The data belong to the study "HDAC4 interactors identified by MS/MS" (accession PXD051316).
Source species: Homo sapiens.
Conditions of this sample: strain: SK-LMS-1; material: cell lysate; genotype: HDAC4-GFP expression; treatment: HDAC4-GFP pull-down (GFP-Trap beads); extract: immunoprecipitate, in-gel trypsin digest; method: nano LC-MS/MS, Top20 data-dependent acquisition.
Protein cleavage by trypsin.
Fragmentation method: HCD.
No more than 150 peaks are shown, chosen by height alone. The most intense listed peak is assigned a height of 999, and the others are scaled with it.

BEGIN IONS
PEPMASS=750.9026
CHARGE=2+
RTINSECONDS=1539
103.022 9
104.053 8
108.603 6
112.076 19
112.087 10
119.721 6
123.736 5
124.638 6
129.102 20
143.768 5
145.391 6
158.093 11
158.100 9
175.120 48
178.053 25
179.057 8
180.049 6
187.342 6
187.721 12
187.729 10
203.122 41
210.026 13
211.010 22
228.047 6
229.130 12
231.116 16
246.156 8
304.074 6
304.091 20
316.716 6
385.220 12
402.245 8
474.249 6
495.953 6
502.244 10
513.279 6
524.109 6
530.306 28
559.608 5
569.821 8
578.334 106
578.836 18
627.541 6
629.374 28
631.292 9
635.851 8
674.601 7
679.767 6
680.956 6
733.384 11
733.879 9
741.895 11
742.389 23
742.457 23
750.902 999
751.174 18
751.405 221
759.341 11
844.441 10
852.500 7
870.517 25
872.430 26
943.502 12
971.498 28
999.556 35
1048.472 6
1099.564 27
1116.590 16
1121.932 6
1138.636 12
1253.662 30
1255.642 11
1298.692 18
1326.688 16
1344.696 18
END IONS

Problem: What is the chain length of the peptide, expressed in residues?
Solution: 12 residues long.

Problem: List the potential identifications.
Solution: MVDREQLVQK[Formyl]AR
Confidence: 90%

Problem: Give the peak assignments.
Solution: 175.12: y1 +R, 246.16: y2 +A, 402.25: y3 +K[Formyl], 530.31: y4 +Q, 629.37: y5 +V, 742.46: y6 +L, 870.52: y7 +Q, 999.56: y8 +E, 578.33: y9^2 +R, 635.85: y10^2 +D, 231.12: b2 +MV, 502.24: b4 +DR, 631.29: b5 +E, 759.34: b6 +Q, 872.43: b7 +L, 971.50: b8 +V, 1099.56: b9 +Q, 1255.64: b10 +K[Formyl], 1326.69: b11 +A, 158.09: y1-17, 229.13: y2-17, 385.22: y3-17, 513.28: y4-17, 1138.64: y9-17, 569.82: y9-17^2, 1253.66: y10-17, 203.12: a2, 474.25: a4, 844.44: a7, 943.50: a8, 1298.69: a11, 741.90: prec-18^2, 742.39: prec-17^2, 750.90: prec^2, 104.05: immonium M, 112.09: immonium R-17, 578.84: y9^2 M+1, 751.41: prec^2 M+1